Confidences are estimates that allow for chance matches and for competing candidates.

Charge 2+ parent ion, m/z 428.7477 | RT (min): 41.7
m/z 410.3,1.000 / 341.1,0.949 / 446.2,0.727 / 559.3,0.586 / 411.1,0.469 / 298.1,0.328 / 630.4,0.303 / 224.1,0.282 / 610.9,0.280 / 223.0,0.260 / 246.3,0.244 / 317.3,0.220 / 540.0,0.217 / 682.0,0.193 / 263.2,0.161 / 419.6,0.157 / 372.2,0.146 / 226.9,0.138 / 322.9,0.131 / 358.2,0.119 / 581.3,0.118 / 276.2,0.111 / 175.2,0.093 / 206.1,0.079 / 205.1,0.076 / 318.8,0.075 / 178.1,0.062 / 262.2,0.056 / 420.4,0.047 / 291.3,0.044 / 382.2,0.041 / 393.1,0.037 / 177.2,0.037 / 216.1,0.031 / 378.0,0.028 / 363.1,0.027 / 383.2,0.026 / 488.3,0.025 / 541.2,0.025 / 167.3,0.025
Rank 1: [Acetyl]-ALALEAAR (firm)
Modified residues: acetylation on the N-terminus
Calculated mass: 855.4814 Da
Neutral mass: 855.481 Da
Order taken from the database: none
Labelled peaks:
175.2	y1
226.9	b2
246.3	y2
298.1	b3
317.3	y3
372.2	y7^2
393.1	b4-H2O
419.6	precursor-H2O^2
446.2	y4
540.0	b5
559.3	y5
630.4	y6

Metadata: Origin (species): Oryza sativa. Sample details: material: undifferentiated cultured cells; extract: tryptic digest; fraction: SCX flow-through. Enzyme used for proteolysis: trypsin. Instrument: LTQ Orbitrap, CID. Fragments were measured at unit resolution, so match them within 0.5 m/z.